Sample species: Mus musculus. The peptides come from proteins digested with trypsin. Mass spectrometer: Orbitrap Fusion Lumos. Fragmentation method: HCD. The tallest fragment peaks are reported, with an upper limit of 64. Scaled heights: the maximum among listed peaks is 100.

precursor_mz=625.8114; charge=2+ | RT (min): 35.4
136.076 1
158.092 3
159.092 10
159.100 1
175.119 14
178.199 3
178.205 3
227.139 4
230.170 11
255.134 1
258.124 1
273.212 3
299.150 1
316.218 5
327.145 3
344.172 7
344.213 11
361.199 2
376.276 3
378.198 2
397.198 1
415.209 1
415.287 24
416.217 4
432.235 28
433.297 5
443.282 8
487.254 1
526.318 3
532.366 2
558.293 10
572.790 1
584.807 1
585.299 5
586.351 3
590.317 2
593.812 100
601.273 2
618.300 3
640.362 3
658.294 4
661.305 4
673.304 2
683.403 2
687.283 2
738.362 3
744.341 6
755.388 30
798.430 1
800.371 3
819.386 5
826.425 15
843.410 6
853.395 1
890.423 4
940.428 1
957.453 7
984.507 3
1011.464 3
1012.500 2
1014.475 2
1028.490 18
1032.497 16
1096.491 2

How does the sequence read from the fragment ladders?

Since the precursor at m/z 625.8114 has charge 2+, its neutral mass is 1249.608 Da.

y series (read from the C-terminus; start 19.018, water plus a proton):
y1 175.119: +156.101 = R
y2 361.199: +186.080 = W
y3 432.235: +71.036 = A
y5 661.305: +229.070 = a gap that may be D + N (this step gives no order)
Whole peptide (MH+) minus the last y ion: 589.31 = residues left unassigned

b series, read from the N-terminus, starting from a proton (1.007):
b1 344.213: +343.206 = N with the terminal +229.16
b2 443.282: +99.069 = V
b3 590.317: +147.035 = M(+15.99)
b5 819.386: +229.069 = a gap that may be D + N (this step gives no order)
b6 890.423: +71.037 = A
From the end of the b ladder to the whole peptide (MH+, less water): 342.18 = a gap that may be R + W (this step gives no order)

Together the steps give [+229.1629]-NVM[+15.9949](229.069 Da)AWR, with each open stretch written as its mass.

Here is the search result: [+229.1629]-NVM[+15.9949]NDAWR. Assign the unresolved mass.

229.069 = ND (calculated 229.070)
Peptide mass: 1249.608 Da (calculated).

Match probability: 99%
Assigned peaks: {"parent-CH4SO²⁺": 593.812, "b5-CH4SO": 755.388, "y3": 432.235, "a2": 415.287, "b6-CH4SO": 826.425, "y1": 175.119, "b1": 344.213, "tag ion": 230.170, "Imm-W": 159.092, "b2": 443.282, "y2-NH3": 344.172, "y7-CH4SO": 843.410, "y6-CH4SO": 744.341, "a1": 316.218, "b5": 819.386, "y5": 661.305, "b6": 890.423, "b3-CH4SO": 526.318, "b4-CH4SO": 640.362, "y1-NH3": 158.092, "y2": 361.199, "b7-CH4SO": 1012.500, "b3": 590.317, "y3-NH3": 415.209}